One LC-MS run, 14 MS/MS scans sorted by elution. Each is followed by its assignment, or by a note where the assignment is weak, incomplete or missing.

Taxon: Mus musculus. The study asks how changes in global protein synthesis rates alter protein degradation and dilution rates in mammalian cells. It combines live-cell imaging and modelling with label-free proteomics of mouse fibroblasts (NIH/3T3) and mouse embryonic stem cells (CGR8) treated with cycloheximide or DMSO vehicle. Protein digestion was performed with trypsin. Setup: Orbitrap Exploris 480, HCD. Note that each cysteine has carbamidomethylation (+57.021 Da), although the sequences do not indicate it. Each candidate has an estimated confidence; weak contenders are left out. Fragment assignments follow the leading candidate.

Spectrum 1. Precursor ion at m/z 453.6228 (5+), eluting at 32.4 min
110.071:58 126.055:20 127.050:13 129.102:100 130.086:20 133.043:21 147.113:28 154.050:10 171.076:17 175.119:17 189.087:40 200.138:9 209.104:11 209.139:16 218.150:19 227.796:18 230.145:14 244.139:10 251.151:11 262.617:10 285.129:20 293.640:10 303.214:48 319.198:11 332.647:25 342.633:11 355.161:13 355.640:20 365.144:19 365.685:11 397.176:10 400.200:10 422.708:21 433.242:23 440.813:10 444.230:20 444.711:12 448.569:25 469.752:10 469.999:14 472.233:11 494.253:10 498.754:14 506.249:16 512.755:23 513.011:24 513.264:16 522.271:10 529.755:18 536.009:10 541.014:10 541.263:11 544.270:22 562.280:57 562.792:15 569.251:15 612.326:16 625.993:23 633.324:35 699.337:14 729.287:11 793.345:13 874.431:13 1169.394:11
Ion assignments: none made
Match: no confident match
Seems to contain ions of: IHM[+15.9949]GNCAENTAK [z=3] - y(1) 147.113 | y(2) 218.150 | b(2) 251.151 | y(3) 319.198 | y(4) 433.242 | y(5) 562.280 | b(5) 569.251 | y(6) 633.324

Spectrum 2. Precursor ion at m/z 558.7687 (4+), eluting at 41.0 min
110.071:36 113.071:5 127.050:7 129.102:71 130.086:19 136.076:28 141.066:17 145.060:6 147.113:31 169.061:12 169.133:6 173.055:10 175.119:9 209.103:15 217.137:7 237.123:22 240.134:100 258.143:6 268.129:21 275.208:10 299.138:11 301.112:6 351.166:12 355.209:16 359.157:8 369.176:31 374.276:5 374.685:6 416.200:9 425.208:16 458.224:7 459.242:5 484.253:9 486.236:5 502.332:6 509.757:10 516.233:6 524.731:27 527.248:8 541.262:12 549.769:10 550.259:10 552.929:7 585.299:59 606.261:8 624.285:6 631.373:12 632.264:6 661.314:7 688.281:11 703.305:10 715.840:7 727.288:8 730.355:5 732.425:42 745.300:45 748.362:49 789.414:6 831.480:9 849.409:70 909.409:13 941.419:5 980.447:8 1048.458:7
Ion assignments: none made
Match: no confident match
Seems to contain ions of: GDEKEEGPVTEQVKK [z=3] - y(1) 147.113 | b(2) 173.055 | y(2) 275.208 | y(3) 374.276 | y(4) 502.332 | y(5) 631.373 | b(6) 688.281 | y(6) 732.425 | b(7) 745.300 | b(9) 941.419

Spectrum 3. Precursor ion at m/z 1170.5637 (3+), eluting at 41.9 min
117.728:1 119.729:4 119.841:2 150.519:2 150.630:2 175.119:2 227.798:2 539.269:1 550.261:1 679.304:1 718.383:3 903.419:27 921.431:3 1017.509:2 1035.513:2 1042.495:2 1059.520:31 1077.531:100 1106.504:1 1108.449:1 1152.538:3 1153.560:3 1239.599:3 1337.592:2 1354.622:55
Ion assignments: none made
Match: no peptide assigned

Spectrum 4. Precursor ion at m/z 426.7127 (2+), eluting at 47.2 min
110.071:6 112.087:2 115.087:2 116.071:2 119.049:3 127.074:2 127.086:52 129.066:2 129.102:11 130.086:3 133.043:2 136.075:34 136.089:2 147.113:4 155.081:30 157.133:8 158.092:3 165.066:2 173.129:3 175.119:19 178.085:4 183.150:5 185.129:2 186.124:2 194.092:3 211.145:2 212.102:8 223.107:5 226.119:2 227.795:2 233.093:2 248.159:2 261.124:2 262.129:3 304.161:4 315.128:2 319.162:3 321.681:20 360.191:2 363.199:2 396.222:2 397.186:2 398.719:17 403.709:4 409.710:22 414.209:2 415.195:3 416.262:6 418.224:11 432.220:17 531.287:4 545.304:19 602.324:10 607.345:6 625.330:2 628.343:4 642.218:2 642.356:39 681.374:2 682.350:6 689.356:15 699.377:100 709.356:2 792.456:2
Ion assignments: imm(R-NH3) 112.087 | imm(Y) 136.075 | y(1)-NH3 158.092 | y(1) 175.119 | a(2) 223.107 | b(2)-H2O 233.093 | y(3) 416.262 | y(4) 531.287 | y(5) 602.324 | y(6) 689.356
Match: YSADQIR, 0.90
PTMs: none | Chemical formula: C36H57N11O13 | Monoisotopic mass: 851.4137 Da | Share of listed intensity explained: 18% | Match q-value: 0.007 | Species: Mus musculus

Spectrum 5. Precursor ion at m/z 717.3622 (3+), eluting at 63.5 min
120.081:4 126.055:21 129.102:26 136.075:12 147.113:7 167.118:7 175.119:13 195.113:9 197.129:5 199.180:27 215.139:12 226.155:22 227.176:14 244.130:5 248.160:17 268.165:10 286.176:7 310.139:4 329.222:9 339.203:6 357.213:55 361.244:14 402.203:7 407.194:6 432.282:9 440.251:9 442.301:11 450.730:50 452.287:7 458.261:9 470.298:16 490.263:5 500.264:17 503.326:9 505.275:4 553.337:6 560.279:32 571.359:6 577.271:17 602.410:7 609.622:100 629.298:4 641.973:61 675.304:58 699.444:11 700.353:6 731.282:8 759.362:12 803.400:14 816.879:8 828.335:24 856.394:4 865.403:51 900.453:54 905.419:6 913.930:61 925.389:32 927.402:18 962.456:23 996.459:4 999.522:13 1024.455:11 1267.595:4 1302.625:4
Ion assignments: none made
Match: no confident match

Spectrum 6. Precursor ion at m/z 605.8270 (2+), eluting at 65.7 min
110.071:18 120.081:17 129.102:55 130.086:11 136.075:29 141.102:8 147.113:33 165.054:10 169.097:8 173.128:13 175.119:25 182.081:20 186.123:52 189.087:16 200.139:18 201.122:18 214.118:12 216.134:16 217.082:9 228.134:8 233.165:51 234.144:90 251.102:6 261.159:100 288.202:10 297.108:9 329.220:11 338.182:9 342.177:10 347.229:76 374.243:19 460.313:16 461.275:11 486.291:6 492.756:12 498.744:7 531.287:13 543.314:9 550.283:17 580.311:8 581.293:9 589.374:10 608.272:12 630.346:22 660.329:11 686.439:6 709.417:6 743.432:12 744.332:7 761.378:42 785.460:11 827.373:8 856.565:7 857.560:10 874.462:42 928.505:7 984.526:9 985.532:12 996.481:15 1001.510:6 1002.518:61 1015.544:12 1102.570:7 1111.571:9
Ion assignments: none made
Match: not identified

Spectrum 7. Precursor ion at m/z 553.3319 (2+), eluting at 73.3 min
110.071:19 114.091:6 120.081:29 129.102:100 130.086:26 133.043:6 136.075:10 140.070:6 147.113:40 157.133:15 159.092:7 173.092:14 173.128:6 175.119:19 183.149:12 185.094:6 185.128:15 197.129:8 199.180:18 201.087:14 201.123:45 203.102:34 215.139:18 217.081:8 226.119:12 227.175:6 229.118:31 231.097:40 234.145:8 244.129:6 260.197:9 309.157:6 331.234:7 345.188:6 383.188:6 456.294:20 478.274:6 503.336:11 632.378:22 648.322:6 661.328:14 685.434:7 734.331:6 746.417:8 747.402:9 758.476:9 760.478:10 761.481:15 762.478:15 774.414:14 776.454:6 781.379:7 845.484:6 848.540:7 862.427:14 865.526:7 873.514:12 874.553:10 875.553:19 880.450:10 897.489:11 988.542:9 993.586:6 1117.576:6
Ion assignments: none made
Match: unknown

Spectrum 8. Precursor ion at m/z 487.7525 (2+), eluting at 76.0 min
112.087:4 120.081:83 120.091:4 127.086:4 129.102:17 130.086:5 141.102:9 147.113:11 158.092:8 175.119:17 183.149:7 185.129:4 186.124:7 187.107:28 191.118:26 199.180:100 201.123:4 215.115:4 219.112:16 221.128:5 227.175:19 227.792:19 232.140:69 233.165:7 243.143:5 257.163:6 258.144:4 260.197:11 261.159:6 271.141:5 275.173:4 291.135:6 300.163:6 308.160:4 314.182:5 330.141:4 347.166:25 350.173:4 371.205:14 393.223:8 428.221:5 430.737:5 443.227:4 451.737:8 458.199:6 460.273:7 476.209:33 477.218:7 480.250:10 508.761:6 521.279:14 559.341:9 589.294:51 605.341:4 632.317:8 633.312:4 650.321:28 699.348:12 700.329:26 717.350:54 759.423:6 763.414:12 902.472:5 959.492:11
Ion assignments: imm(R-NH3) 112.087 | imm(F) 120.081 | y(1)-NH3 158.092 | y(1) 175.119 | b(3)-NH3 308.160 | y(3) 393.223 | y(7)(2+) 430.737 | y(4) 521.279 | y(5)-H2O 632.317 | y(5) 650.321 | y(6) 763.414
Match: NPLEQAFR, 0.90
PTMs: none | Chemical formula: C43H67N13O13 | Monoisotopic mass: 973.4981 Da | Share of listed intensity explained: 21% | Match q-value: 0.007 | Species: Mus musculus

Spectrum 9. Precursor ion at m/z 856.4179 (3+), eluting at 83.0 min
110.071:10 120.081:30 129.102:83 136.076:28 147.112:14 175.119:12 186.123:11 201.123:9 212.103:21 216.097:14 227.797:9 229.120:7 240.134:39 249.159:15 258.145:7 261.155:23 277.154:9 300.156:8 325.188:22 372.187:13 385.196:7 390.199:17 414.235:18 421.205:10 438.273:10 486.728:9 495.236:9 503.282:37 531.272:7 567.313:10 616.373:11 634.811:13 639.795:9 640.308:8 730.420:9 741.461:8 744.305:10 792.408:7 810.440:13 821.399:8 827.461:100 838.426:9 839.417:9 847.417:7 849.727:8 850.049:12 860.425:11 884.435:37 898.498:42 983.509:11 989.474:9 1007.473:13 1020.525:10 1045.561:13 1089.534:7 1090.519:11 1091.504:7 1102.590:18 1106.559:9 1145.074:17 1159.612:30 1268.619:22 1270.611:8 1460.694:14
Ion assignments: none made
Match: no confident match

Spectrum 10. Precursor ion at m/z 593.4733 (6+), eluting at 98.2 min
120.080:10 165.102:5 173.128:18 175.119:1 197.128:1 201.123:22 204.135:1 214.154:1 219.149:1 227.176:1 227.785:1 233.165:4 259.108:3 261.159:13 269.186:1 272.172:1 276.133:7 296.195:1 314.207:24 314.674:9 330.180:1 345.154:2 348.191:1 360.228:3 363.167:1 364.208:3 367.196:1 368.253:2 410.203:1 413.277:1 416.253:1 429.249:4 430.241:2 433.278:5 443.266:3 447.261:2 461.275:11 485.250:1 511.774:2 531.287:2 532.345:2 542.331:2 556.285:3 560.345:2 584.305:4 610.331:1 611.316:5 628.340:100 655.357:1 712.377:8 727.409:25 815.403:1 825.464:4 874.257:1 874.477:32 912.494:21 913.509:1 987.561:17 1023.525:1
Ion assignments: none made
Match: not identified
Seems to contain ions of: SILFVPTSAPR [z=2] - y(1) 175.119 | b(2) 201.123 | y(2) 272.172 | b(3) 314.207 | y(4) 430.241 | b(4) 461.275 | y(5) 531.287 | b(5) 560.345 | y(6) 628.340 | y(7) 727.409 | y(8) 874.477 | y(9) 987.561

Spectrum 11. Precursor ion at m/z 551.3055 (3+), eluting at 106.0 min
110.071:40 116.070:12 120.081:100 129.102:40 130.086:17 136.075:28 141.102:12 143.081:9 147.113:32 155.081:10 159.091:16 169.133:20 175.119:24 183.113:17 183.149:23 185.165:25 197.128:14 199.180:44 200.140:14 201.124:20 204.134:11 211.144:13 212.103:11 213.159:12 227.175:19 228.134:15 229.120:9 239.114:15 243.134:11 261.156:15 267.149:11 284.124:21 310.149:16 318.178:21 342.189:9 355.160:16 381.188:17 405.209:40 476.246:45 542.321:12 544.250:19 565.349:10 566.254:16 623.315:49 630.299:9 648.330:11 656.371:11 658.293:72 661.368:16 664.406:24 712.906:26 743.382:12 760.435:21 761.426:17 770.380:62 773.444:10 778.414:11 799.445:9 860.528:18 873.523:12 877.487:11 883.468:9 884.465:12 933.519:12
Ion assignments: y(1)-H2O 129.102 | y(1)-NH3 130.086 | imm(Y) 136.075 | y(1) 147.113 | a(2) 200.140 | b(2) 228.134 | b(3)-H2O 267.149 | y(15)-H2O(2+) 760.435
Match: NIGTTKKGIGPTYSSK, 0.20 or IEERKIALYELM[+15.9949]K, 0.05
Probably co-isolated: THAAYNLLFFASGGGK [z=3] - y(2) 204.134 | b(2) 239.114 | y(3) 261.156 | b(3) 310.149 | y(4) 318.178 | b(4) 381.188 | y(5) 405.209 | y(6) 476.246 | b(5) 544.250 | y(7) 623.315 | b(6) 658.293 | y(8) 770.380 | y(9) 883.468 | b(8) 884.465

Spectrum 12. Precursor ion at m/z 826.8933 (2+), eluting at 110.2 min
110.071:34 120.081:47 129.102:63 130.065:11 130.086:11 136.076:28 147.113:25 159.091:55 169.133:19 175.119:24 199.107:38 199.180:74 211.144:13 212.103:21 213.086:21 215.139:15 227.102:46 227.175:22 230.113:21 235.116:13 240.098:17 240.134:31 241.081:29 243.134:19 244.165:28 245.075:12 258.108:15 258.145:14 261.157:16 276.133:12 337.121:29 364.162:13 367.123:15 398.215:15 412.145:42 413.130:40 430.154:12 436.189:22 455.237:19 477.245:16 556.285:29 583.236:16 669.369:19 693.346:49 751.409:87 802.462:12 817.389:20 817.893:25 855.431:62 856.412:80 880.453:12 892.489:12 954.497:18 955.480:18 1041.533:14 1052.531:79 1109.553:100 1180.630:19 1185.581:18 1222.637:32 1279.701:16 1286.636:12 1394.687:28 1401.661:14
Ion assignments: none made
Match: none found
Seems to contain ions of: EKFGAVFLWDTGSSVGEITGHNK [z=3] - y(1) 147.113 | b(2) 258.145 | y(2) 261.157 | y(3) 398.215 | y(4) 455.237 | y(5) 556.285 | y(6) 669.369 | y(8) 855.431 | b(8) 892.489 | y(9) 954.497 | y(10) 1041.533 | y(12) 1185.581 | y(13) 1286.636 | y(14) 1401.661

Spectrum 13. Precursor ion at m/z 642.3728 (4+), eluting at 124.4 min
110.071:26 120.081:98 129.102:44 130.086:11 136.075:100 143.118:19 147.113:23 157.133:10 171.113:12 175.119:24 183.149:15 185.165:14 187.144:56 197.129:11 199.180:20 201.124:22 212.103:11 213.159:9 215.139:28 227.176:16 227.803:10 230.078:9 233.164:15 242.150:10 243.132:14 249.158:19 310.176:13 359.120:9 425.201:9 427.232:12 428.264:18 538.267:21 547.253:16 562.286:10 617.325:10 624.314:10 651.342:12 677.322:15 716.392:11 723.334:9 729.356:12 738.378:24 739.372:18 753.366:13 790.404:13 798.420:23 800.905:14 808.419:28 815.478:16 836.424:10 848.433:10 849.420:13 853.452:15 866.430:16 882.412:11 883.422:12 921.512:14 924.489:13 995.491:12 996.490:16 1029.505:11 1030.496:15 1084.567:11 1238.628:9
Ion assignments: none made
Match: unknown

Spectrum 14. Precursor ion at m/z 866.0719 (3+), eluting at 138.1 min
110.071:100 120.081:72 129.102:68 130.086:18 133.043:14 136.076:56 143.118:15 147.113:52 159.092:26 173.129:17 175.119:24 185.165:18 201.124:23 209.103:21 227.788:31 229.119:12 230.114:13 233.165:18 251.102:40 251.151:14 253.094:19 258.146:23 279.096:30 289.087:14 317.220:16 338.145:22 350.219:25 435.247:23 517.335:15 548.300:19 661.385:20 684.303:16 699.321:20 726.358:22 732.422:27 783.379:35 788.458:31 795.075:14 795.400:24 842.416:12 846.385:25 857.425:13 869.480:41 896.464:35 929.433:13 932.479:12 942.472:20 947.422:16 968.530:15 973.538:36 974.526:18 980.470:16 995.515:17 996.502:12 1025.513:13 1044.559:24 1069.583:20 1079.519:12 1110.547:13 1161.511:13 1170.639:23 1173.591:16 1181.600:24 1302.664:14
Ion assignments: none made
Match: unassigned
Seems to contain ions of: VIHDNFGIVEGLMTTVHAITATQK [z=3] - y(1) 147.113 | b(3) 350.219 | y(5) 548.300 | y(6) 661.385 | b(6) 726.358 | y(7) 732.422 | b(7) 783.379 | y(8) 869.480 | b(8) 896.464 | b(11) 1181.600